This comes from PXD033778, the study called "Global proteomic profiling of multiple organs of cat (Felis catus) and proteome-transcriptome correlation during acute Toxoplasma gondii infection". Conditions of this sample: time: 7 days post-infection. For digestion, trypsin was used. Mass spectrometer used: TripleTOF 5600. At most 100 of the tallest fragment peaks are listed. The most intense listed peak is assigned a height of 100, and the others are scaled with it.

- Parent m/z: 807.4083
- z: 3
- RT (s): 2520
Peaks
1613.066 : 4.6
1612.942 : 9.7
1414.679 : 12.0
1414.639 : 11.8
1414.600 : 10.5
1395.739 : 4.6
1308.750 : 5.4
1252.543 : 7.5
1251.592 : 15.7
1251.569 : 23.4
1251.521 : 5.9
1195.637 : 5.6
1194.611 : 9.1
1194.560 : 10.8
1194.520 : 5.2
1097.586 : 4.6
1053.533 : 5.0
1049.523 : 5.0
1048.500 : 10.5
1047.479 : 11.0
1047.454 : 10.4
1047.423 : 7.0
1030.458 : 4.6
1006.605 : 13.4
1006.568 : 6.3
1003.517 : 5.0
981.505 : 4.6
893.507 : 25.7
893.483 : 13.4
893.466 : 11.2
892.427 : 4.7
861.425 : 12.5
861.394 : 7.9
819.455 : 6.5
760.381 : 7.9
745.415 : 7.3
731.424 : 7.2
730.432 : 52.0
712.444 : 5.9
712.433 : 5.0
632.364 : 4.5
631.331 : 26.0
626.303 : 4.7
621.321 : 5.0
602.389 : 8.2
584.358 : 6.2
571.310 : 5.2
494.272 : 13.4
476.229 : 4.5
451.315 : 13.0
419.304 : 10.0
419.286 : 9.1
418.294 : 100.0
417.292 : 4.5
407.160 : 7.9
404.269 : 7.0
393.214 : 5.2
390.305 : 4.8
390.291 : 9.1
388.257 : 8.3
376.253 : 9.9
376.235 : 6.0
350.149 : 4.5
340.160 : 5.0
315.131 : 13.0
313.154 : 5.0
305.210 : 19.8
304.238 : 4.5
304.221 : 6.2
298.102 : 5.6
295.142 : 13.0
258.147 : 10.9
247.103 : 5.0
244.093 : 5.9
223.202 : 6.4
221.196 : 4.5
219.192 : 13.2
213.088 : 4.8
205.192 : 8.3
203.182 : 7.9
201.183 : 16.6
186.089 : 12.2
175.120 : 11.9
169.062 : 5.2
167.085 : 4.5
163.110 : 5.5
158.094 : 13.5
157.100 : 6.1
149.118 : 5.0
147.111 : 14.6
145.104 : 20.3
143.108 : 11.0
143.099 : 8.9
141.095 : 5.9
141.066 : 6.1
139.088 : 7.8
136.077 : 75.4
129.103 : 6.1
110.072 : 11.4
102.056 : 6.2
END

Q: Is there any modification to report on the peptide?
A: Yes, it has an iTRAQ 8-plex tag on the N-terminus.

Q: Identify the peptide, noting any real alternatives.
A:
1. [+304.2054]-LPSQYLYGFGETEHTAFR - secure, 99%

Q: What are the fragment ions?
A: 418.294: b1; 136.077: imm. Y; 730.432: b4; 631.331: y5; 893.507: b5; 1251.569: y11; 158.094: y1-NH3; 1006.605: b6; 494.272: y4; 295.142: PSQ-H2O internal; 861.425: y7; 175.120: y1; 1414.639: y12; 110.072: imm. H; 1047.479: y9; 1194.560: y10; 602.389: b3; 760.381: y6; 102.056: imm. E; 313.154: PSQ internal; 712.433: b4-H2O; 390.305: a1; 626.303: y11²⁺; 1030.458: y9-NH3

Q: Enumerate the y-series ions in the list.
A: y1, y4, y5, y6, y7, y9, y10, y11 and y12.

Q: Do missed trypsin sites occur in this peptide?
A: Missed cleavages: none.

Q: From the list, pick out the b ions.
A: b1, b3, b4, b5 and b6.